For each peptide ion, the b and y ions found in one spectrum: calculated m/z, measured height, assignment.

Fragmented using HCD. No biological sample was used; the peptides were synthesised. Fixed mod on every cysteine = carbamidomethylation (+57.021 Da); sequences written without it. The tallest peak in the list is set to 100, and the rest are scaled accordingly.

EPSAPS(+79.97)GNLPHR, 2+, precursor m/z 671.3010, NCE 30
BEGIN PEAKS
175.119 / 20 [y1]
227.103 / 4 [b2]
312.178 / 8 [y2]
314.135 / 5 [b3]
385.172 / 10 [b4]
409.231 / 100 [y3]
479.219 / 65 [y8++]
514.737 / 12 [y9++]
522.315 / 16 [y4]
606.780 / 12 [y11++]
636.358 / 7 [y5]
693.379 / 18 [y6]
957.430 / 30 [y8]
1028.467 / 3 [y9]
1115.499 / 9 [y10]
END PEAKS

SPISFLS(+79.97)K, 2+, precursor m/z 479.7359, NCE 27
BEGIN PEAKS
147.113 / 21 [y1]
185.092 / 42 [b2]
298.176 / 13 [b3]
385.208 / 6 [b4]
436.220 / 5 [y7++]
532.277 / 100 [b5]
574.264 / 20 [y4]
645.361 / 87 [b6]
661.296 / 13 [y5]
774.380 / 8 [y6]
END PEAKS

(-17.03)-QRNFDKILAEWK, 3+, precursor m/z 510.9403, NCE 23
BEGIN PEAKS
147.113 / 13 [y1]
268.140 / 4 [b2]
323.682 / 4 [y5++]
333.192 / 100 [y2]
380.224 / 17 [y6++]
382.183 / 5 [b3]
386.690 / 9 [b6++]
443.233 / 67 [b7++]
444.271 / 20 [y7++]
462.235 / 9 [y3]
499.775 / 28 [b8++]
501.785 / 3 [y8++]
529.252 / 7 [b4]
533.272 / 55 [y4]
535.293 / 7 [b9++]
599.814 / 74 [b10++]
644.279 / 49 [b5]
646.356 / 92 [y5]
692.854 / 18 [b11++]
759.440 / 30 [y6]
772.374 / 43 [b6]
885.458 / 6 [b7]
END PEAKS

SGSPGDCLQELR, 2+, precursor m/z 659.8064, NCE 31
BEGIN PEAKS
145.061 / 4 [b2]
175.119 / 5 [y1]
232.093 / 4 [b3]
288.203 / 8 [y2]
417.246 / 5 [y3]
544.264 / 100 [y9++]
545.304 / 8 [y4]
587.780 / 8 [y10++]
658.388 / 5 [y5]
818.419 / 8 [y6]
933.446 / 7 [y7]
990.467 / 14 [y8]
1087.520 / 12 [y9]
END PEAKS

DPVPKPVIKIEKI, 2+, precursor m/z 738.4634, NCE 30
BEGIN PEAKS
213.087 / 19 [b2]
260.197 / 17 [y2]
312.155 / 18 [b3]
389.239 / 8 [y3]
409.208 / 1 [b4]
470.315 / 8 [y8++]
502.324 / 4 [y4]
534.363 / 6 [y9++]
544.347 / 1 [b10++]
582.889 / 73 [y10++]
608.869 / 4 [b11++]
630.419 / 6 [y5]
632.424 / 10 [y11++]
672.916 / 19 [b12++]
680.950 / 100 [y12++]
743.503 / 3 [y6]
842.571 / 1 [y7]
846.508 / 2 [b8]
939.624 / 44 [y8]
974.603 / 3 [b9]
1067.719 / 5 [y9]
1087.687 / 5 [b10]
1164.771 / 56 [y10]
1216.730 / 7 [b11]
1263.840 / 1 [y11]
END PEAKS

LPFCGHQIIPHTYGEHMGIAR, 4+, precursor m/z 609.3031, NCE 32
BEGIN PEAKS
175.119 / 13 [y1]
211.144 / 13 [b2]
246.156 / 5 [y2]
342.684 / 11 [y6++]
356.665 / 1 [b6++]
358.213 / 2 [b3]
359.240 / 2 [y3]
407.205 / 10 [y7++]
416.262 / 38 [y4]
420.695 / 70 [b7++]
424.536 / 6 [y11+++]
435.716 / 5 [y8++]
456.887 / 24 [y12+++]
477.237 / 30 [b8++]
494.582 / 1 [y13+++]
517.248 / 9 [y9++]
518.243 / 3 [b4]
533.779 / 3 [b9++]
547.302 / 34 [y5]
567.772 / 27 [y10++]
620.649 / 9 [y16+++]
629.970 / 2 [b16+++]
636.301 / 32 [y11++]
639.656 / 7 [y17+++]
684.361 / 17 [y6]
684.828 / 100 [y12++]
693.000 / 17 [y18+++]
701.358 / 1 [b12++]
712.324 / 10 [b6]
741.370 / 10 [y13++]
742.023 / 24 [y19+++]
774.374 / 22 [y20+++]
797.912 / 4 [y14++]
811.401 / 1 [b14++]
813.404 / 5 [y7]
840.382 / 26 [b7]
861.941 / 3 [y15++]
870.425 / 23 [y8]
875.922 / 8 [b15++]
930.470 / 4 [y16++]
944.452 / 2 [b16++]
953.466 / 25 [b8]
958.981 / 5 [y17++]
1033.488 / 27 [y9]
1038.996 / 3 [y18++]
1066.550 / 8 [b9]
1134.536 / 32 [y10]
1271.595 / 3 [y11]
1368.648 / 6 [y12]
END PEAKS